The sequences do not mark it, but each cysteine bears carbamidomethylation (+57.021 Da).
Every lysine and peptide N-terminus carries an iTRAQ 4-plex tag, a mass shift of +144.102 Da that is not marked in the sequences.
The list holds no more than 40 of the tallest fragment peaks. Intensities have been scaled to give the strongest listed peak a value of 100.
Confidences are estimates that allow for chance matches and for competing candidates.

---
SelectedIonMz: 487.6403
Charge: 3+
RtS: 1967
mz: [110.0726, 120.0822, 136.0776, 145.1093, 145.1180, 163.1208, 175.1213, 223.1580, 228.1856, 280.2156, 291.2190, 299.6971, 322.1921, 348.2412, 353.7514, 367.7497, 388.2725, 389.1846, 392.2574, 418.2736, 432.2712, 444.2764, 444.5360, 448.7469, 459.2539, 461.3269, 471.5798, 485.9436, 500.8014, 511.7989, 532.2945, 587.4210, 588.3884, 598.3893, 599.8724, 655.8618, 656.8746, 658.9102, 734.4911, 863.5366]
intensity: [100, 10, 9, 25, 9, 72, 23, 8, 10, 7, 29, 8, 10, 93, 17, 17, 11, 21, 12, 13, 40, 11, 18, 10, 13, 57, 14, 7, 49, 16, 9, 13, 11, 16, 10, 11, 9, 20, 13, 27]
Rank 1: AKVFEHIGK, probability 0.90
Mods: only the fixed ones
Molecular formula: C60[13C]9H113N16[15N]3O15
Monoisotopic mass: 1459.8877 Da
Precursor error: +7.8 ppm
Intensity explained: 54%
Bonds covered: 6 of 8
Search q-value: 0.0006
Marked peaks: H immonium at 110.0726; F immonium at 120.0822; y1+ at 291.2190; y4++ at 299.6971; y2+ at 348.2412; b4++ at 367.7497; b5++ at 432.2712; y3+ at 461.3269; b6++ at 500.8014; b3+ at 587.4210; y4+ at 598.3893; b4+ at 734.4911; b5+ at 863.5366

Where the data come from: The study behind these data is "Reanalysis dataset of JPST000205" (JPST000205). The sample was obtained from Homo sapiens. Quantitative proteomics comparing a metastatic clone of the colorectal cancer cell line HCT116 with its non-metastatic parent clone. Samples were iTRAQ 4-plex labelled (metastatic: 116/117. iTRAQ 4-plex labelled peptides from HCT116 clones, SCX fractionation, reversed-phase LC-MS/MS on LTQ Orbitrap Velos with HCD (and CID) fragmentation. Sample conditions: strain: HCT116; material: cells; health: colorectal cancer; itraq mix: metastatic clone (116, 117) vs non-metastatic parent clone (114, 115). For digestion, trypsin was used. Recorded on LTQ Orbitrap Velos.